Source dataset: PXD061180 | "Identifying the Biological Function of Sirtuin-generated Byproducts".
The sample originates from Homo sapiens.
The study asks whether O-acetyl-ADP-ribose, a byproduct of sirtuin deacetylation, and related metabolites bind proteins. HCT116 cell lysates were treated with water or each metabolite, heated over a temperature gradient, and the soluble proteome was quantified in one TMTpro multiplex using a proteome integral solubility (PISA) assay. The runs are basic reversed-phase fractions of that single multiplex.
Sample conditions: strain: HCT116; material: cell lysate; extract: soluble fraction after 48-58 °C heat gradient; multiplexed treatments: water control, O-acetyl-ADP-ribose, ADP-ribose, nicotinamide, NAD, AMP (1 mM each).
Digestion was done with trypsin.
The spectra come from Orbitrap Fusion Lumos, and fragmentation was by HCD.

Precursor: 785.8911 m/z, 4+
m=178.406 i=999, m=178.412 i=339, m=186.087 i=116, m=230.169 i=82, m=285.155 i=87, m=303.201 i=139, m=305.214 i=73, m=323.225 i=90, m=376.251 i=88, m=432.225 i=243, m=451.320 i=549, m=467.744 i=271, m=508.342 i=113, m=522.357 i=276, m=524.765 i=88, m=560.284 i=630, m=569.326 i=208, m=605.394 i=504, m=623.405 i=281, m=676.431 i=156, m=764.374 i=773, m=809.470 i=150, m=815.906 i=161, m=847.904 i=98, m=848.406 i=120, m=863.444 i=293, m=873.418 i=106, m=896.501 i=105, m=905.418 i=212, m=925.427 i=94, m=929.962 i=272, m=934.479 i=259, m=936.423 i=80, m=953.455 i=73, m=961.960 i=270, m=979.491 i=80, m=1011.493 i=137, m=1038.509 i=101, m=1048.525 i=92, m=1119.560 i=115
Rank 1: (tmtpro)-AEGSDVANAVLDGADC(cam)IM(ox)LSGETAK(tmtpro) plus a sodium ion in place of a proton (+21.982 Da), site not determined
Confidence: high, 90%
Also possible: none in contention
Species: Homo sapiens
Annotation:
  186.087 internal AN
  285.155 internal VAN
  303.201 y3-H2O(2+)
  305.214 whole tag
  376.251 b1
  451.320 y1
  522.357 y2
  605.394 y3-H2O
  623.405 y3
  764.374 b5
  809.470 y5
  863.444 b6
  873.418 y14-CH4SO(2+)
  896.501 y6
  905.418 y14(2+)
  929.962 y15-CH4SO(2+)
  934.479 b7
  953.455 y15-NH3(2+)
  961.960 y15(2+)
  979.491 y16-CH4SO(2+)
  1011.493 y16(2+)
  1038.509 y17-NH3(2+)
  1048.525 b8
  1119.560 b9